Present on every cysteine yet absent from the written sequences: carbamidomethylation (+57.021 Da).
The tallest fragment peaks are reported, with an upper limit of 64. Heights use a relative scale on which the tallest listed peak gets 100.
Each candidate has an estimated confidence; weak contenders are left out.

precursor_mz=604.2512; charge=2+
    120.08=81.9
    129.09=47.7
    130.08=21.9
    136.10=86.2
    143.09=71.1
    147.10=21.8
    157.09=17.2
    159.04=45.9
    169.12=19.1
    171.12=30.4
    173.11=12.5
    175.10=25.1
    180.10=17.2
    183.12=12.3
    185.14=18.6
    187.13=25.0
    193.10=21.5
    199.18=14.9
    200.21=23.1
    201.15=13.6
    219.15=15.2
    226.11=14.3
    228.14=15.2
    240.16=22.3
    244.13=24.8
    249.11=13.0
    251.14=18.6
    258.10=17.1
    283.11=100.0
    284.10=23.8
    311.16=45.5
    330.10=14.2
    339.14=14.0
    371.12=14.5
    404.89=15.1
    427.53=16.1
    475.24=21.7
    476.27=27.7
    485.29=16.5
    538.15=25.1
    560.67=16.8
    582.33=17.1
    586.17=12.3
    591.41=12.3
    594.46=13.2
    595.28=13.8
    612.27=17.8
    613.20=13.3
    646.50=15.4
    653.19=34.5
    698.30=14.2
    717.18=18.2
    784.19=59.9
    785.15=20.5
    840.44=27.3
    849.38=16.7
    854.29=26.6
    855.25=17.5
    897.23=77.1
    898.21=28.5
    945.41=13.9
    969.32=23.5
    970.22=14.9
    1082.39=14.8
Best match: FYLMDCCAK 99%
PTMs: only the fixed ones
Chemical formula: C52H78N12O15S3
Calculated monoisotopic mass: 1206.4872 Da
Error: +0.6 ppm
Share of listed intensity explained: 34%
Bond coverage: 5 of 8
Peak labels: y1 = 147.10, y4 = 538.15, y5 = 653.19, y6 = 784.19, y7 = 897.23, b2 = 311.16, y1-H2O = 129.09, a2 = 283.11, parent-H2O++ = 595.28, immonium Y = 136.10, y6 isotope = 785.15, y7 isotope = 898.21

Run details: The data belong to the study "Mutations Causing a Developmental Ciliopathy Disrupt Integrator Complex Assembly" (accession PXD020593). Organisms in this study: Drosophila melanogaster and Homo sapiens. Recorded for this sample: strain: S2. The proteins underwent trypsin digestion. Measured on Orbitrap Fusion. MS2 resolution: low (0.5 m/z tolerance).